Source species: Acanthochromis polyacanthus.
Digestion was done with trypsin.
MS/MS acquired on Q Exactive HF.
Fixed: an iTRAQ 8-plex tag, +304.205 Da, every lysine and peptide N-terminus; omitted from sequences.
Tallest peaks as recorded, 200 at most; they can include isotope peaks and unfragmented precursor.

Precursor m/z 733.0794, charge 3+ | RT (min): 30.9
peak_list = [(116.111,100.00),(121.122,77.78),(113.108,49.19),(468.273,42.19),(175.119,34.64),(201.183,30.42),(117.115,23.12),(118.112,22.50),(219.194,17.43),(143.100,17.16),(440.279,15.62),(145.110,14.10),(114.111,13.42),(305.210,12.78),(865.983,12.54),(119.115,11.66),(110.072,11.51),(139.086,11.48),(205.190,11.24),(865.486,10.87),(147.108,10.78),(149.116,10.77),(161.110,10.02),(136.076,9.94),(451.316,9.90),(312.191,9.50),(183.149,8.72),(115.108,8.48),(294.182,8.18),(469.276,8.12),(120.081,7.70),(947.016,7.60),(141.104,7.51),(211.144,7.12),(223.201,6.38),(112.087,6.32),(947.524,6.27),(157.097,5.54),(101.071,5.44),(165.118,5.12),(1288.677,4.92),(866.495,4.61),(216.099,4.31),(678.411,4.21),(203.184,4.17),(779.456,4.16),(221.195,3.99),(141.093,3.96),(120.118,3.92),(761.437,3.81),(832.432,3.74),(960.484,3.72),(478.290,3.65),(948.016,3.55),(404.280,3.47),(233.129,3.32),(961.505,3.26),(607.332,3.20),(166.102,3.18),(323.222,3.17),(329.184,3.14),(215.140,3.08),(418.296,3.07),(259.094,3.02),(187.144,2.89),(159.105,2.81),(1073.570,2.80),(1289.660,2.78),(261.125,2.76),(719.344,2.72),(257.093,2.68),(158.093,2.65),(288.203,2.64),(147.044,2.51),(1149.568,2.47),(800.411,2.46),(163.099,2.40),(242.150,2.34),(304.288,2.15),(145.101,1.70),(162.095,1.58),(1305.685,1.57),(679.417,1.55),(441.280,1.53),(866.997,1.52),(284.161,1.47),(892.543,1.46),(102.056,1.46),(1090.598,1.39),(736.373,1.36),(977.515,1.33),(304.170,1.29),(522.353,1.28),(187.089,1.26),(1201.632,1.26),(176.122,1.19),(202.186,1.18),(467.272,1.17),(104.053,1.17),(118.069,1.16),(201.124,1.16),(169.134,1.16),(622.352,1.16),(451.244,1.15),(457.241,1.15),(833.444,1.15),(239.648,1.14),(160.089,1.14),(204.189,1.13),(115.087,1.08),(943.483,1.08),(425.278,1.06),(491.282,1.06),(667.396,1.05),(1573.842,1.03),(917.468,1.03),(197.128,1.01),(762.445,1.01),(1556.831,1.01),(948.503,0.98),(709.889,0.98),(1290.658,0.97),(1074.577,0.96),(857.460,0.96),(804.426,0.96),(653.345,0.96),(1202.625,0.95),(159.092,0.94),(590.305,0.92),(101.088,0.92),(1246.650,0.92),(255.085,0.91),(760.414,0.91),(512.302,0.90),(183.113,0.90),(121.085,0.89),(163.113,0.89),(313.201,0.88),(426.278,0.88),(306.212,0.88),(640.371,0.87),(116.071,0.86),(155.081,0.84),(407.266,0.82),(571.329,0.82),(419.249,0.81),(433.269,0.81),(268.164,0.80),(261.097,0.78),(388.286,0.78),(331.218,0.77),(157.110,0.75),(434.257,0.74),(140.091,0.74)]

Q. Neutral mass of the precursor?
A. 2196.216 Da [(m/z − 1.00728) × 3].

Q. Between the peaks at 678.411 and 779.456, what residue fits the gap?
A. Observed difference: 101.045. Matching residue: threonine (T). Residue mass: 101.048.

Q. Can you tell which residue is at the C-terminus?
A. Arginine, i.e. R.

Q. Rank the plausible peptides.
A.
* YPLTISQLQIEEFRR (0.99)

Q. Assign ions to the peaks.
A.
imm(Q): 101.071
imm(E): 102.056
imm(R-NH3): 112.087
reporter: 113.108
reporter: 114.111
reporter: 115.108
reporter: 116.111
reporter: 117.115
reporter: 118.112
reporter: 119.115
reporter: 120.118
reporter: 121.122
imm(Y): 136.076
y(1)-NH3: 158.093
y(1): 175.119
y(1) iso1: 176.122
y(3)++: 239.648
int. PLT-H2O: 294.182
y(4)++: 304.170
intact tag: 305.210
intact tag iso1: 306.212
int. PLT: 312.191
int. ISQ: 329.184
y(2): 331.218
int. PLTI: 425.278
a(1): 440.279
a(1) iso1: 441.280
int. SQLQ: 457.241
b(1): 468.273
b(1) iso1: 469.276
y(3): 478.290
y(4)-NH3: 590.305
y(4): 607.332
y(10)++: 653.345
b(3): 678.411
b(3) iso1: 679.417
y(11)++: 709.889
y(5)-NH3: 719.344
y(5): 736.373
y(12)++: 760.414
b(4)-H2O: 761.437
b(4)-H2O iso1: 762.445
b(4): 779.456
y(6)-NH3: 832.432
y(14)++: 865.486
y(14)++ iso1: 865.983
b(5): 892.543
y(7)-NH3: 960.484
y(7): 977.515
y(8)-NH3: 1073.570
y(8)-NH3 iso1: 1074.577
y(8): 1090.598
y(9)-NH3: 1201.632
y(9)-NH3 iso1: 1202.625
y(10)-NH3: 1288.677
y(10): 1305.685

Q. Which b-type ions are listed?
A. b1, b3, b4 and b5.

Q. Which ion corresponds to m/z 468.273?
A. The identity of the m/z 468.273 peak is b(1): the first residue (Y), charge 1+.

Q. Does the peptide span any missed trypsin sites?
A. 1 left uncut: after R14.